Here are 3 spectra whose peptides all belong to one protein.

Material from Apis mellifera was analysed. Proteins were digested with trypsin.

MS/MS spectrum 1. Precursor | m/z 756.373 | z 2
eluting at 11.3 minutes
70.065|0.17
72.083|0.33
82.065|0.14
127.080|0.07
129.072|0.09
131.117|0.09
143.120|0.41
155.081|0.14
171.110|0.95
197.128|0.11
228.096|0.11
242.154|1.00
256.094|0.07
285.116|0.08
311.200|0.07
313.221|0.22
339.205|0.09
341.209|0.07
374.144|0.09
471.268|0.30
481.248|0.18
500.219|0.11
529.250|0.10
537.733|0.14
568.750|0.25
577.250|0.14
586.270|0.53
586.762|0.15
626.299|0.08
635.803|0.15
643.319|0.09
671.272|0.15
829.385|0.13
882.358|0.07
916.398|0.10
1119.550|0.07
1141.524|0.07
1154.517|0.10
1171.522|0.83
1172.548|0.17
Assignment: GIAVPGTSGEGDAQPR (prob. 0.99)
Ion assignments: 70.065 = imm P | 72.083 = imm V | 143.120 = a2 | 155.081 = int PG | 171.110 = b2 | 197.128 = int VP | 242.154 = b3 | 313.221 = a4 | 341.209 = b4 | 471.268 = y4 | 500.219 = y10-H2O²⁺ | 529.250 = y11-NH3²⁺ | 537.733 = y11²⁺ | 577.250 = y12-H2O²⁺ | 586.270 = y12²⁺ | 586.762 = y12²⁺ isotope | 626.299 = y6-NH3 | 635.803 = y13²⁺ | 643.319 = y6 | 829.385 = y8 | 916.398 = y9 | 1154.517 = y12-NH3 | 1171.522 = y12

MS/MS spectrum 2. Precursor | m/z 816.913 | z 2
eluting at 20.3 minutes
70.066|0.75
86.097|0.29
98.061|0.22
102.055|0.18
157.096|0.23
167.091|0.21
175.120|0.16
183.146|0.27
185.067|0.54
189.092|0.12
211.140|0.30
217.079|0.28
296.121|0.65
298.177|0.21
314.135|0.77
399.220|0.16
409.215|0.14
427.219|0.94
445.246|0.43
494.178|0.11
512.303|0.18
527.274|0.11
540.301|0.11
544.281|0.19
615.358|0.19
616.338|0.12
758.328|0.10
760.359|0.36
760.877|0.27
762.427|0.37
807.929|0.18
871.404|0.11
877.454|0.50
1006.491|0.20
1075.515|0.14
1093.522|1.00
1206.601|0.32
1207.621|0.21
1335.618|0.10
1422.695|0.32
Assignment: LPSEISEDFAVGVNR (prob. 0.99)
Ion assignments: 70.066 = imm P | 86.097 = imm L/I | 102.055 = imm E | 157.096 = int VG | 175.120 = y1 | 183.146 = a2 | 211.140 = b2 | 217.079 = int SE | 296.121 = int PSE-H2O | 298.177 = b3 | 314.135 = int PSE | 399.220 = a4 | 409.215 = b4-H2O | 427.219 = b4 | 445.246 = y4 | 512.303 = a5 | 540.301 = b5 | 615.358 = y6 | 760.359 = y14²⁺ | 762.427 = y7 | 807.929 = parent-H2O²⁺ | 871.404 = b8 | 877.454 = y8 | 1006.491 = y9 | 1075.515 = y10-H2O | 1093.522 = y10 | 1206.601 = y11 | 1207.621 = y11 isotope | 1335.618 = y12 | 1422.695 = y13

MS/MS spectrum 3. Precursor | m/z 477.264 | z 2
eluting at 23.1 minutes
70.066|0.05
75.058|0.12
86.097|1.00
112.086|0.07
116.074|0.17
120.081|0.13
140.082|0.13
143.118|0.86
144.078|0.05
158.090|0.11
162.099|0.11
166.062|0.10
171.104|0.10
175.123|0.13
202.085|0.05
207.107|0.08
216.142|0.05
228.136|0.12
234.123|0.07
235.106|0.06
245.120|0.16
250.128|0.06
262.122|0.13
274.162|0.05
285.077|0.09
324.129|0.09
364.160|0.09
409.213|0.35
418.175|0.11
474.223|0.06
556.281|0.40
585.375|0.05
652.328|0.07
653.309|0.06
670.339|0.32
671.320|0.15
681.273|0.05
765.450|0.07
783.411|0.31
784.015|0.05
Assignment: GIINFFSR (prob. 0.99)
Ion assignments: 86.097 = imm L/I | 112.086 = imm R-NH3 | 120.081 = imm F | 143.118 = a2 | 158.090 = y1-NH3 | 175.123 = y1 | 228.136 = int IN | 234.123 = int NF-CO | 235.106 = int FS | 245.120 = y2-NH3 | 262.122 = int NF | 409.213 = y3 | 556.281 = y4 | 652.328 = y5-H2O | 653.309 = y5-NH3 | 670.339 = y5 | 783.411 = y6

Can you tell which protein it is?
Uncharacterized protein LOC102654965 (102654965, A0A7M7IKL3).